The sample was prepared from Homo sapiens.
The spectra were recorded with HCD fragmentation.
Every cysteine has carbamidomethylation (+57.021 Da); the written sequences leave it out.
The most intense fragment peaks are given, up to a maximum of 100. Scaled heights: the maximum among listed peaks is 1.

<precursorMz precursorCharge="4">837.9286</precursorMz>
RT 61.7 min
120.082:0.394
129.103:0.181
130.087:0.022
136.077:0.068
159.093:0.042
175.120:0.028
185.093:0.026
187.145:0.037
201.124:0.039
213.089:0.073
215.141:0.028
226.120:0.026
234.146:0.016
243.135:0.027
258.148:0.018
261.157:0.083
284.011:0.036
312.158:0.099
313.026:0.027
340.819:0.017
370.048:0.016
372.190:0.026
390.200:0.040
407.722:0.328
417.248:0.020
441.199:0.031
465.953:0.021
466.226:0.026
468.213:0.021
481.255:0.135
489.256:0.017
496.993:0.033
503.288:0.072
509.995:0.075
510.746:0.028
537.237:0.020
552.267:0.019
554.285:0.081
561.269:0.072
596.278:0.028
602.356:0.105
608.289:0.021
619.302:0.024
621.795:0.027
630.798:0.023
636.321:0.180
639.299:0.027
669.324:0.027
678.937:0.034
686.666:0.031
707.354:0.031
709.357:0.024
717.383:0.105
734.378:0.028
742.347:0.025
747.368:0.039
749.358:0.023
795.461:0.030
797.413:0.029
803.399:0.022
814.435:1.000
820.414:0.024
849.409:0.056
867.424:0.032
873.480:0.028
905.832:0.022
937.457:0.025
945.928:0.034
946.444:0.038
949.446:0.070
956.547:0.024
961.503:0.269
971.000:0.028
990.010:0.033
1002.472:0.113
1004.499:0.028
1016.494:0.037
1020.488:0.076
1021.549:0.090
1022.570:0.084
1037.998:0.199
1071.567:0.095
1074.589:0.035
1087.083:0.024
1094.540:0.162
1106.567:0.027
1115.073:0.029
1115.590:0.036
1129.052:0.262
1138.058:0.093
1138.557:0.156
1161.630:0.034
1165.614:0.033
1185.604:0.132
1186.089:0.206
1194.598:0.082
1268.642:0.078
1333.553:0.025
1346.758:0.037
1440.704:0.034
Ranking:
* KWSSFPSEATSSLSEEHLALSLFPDVLENK [0.99]
Modified residues: none; Monoisotopic mass: 3347.6562 Da; Share of listed intensity explained: 74%; Cleavages seen: 19 of 29; Species: Homo sapiens; Observed mass: 3347.685 Da
Fragment ions: y7 814.44, imm. F 120.08, y7++ 407.72, y8 961.50, b21-H2O++ 1129.05, b22-NH3++ 1186.09, b19++ 1038.00, y1-H2O 129.10, b5 636.32, b20++ 1094.54, b21++ 13C 1138.56, y8++ 481.26, b22-H2O++ 1185.60, b18++ 1002.47, y5 602.36, y6 717.38, internal PDV 312.16, b21++ 1138.06, y2 261.16, b22++ 1194.60, internal PDVLE 554.29, b9 1020.49, internal PD 213.09, y4 503.29, b10++ 561.27, b8 949.45, imm. W 159.09, y3 390.20, internal SL 201.12, y9 1074.59, b17++ 945.93, y10 1161.63, y7-NH3 797.41, internal LE-CO 215.14, b11-NH3++ 596.28, y17++ 971.00, b9++ 510.75, b12-H2O++ 639.30, internal LE 243.14, y3-H2O 372.19, b8-H2O++ 466.23, internal PS 185.09, b7 820.41, y1-NH3 130.09, b10-H2O++ 552.27, b4 489.26